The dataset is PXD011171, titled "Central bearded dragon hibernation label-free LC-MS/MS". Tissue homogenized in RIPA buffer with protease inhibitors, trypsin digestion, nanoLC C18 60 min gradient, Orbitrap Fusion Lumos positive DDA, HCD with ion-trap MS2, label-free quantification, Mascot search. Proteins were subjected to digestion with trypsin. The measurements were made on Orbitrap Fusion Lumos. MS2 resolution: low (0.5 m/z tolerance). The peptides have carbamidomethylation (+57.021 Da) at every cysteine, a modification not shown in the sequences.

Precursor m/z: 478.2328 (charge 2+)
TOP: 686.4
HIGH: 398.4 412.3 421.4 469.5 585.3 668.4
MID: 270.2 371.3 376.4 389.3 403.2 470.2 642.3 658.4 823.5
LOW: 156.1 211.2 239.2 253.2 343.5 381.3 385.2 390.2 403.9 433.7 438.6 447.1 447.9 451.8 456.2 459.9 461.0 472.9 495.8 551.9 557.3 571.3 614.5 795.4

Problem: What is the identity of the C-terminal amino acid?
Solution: Asparagine [N].

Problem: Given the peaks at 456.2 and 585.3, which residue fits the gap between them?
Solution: Subtraction gives 129.1, which matches the residue mass of glutamate (E) (129.0).

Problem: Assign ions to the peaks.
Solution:
y6 or b6: 686.4
precursor-18^2: 469.5
b7^2: 412.3
b5: 585.3
b6-18: 668.4
a6: 658.4
b7: 823.5
y2 or b2: 270.2
b7-18^2: 403.2
y3: 371.3
b2-17: 253.2
b4: 456.2
b3: 385.2
a5: 557.3
y5: 571.3
a7: 795.4

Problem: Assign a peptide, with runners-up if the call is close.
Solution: LRDAETHN
Certainty: high, 99%

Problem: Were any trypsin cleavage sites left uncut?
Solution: Cleavage did not occur after R2; the total is 1.